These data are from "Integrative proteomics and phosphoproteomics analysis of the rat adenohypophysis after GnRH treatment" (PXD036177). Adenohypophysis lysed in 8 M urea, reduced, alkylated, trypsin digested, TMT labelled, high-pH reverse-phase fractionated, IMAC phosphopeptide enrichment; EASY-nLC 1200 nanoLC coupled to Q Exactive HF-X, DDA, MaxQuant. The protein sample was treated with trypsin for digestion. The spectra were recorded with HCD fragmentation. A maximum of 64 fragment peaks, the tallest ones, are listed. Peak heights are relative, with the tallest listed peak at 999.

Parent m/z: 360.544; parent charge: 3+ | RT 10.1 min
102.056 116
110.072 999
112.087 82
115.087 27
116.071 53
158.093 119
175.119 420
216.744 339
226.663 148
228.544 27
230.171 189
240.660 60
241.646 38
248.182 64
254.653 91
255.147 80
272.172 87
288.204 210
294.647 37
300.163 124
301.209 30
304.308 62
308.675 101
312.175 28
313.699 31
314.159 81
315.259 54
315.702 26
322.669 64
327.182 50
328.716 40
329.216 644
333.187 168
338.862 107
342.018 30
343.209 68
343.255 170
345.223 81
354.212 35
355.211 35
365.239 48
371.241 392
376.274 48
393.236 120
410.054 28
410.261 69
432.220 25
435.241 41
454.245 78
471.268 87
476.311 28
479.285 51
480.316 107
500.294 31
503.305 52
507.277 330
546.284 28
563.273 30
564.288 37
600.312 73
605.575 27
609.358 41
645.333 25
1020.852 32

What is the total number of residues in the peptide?
Residues: 7.

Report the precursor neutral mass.
In daltons, 1078.610, from (m/z − 1.00728) × 3.

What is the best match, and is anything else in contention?
(+229.16)-LHEQAPR
Chance of being right: 0.99
Close rivals: none

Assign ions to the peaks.
175.119: y1 | 272.172: y2 | 343.209: y3 | 471.268: y4 | 600.312: y5 | 343.255: b1 | 480.316: b2 | 240.660: b2++ | 609.358: b3 | 158.093: y1-NH3 | 255.147: y2-NH3 | 454.245: y4-NH3 | 315.259: a1 | 102.056: immonium E | 110.072: immonium H | 112.087: immonium R-NH3 | 230.171: intact tag

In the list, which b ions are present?
b1, b2 and b3.